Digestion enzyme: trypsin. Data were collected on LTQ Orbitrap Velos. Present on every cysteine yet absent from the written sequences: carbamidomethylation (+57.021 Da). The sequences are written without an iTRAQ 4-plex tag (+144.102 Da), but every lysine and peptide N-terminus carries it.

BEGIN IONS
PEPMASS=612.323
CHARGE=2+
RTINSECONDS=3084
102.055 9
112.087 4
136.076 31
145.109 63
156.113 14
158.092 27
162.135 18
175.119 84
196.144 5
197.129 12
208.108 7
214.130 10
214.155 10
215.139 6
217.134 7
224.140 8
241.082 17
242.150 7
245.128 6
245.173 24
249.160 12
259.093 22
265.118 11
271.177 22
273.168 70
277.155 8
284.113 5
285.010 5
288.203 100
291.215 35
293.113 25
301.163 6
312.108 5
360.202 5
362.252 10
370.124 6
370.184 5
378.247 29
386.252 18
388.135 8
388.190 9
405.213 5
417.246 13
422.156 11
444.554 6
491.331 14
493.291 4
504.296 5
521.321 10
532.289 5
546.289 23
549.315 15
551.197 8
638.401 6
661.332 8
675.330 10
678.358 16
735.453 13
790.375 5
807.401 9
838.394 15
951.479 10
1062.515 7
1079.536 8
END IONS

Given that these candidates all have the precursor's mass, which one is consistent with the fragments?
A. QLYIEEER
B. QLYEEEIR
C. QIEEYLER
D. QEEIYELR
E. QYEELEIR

Choose B, QLYEEEIR.

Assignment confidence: 99%
Peak labels:
* 175.119 = y1
* 288.203 = y2
* 417.246 = y3
* 546.289 = y4
* 675.330 = y5
* 838.394 = y6
* 951.479 = y7
* 273.168 = b1
* 386.252 = b2
* 549.315 = b3
* 678.358 = b4
* 807.401 = b5
* 158.092 = y1-NH3
* 271.177 = y2-NH3
* 532.289 = b3-NH3
* 661.332 = b4-NH3
* 790.375 = b5-NH3
* 245.173 = a1
* 521.321 = a3
* 241.082 = EE-H2O internal
* 249.160 = LY-CO internal
* 259.093 = EE internal
* 265.118 = YE-CO internal
* 277.155 = LY internal
* 293.113 = YE internal
* 370.124 = EEE-H2O internal
* 388.135 = EEE internal
* 422.156 = YEE internal
* 551.197 = YEEE internal
* 102.055 = imm(E)
* 112.087 = imm(R-NH3)
* 136.076 = imm(Y)
* 145.109 = intact tag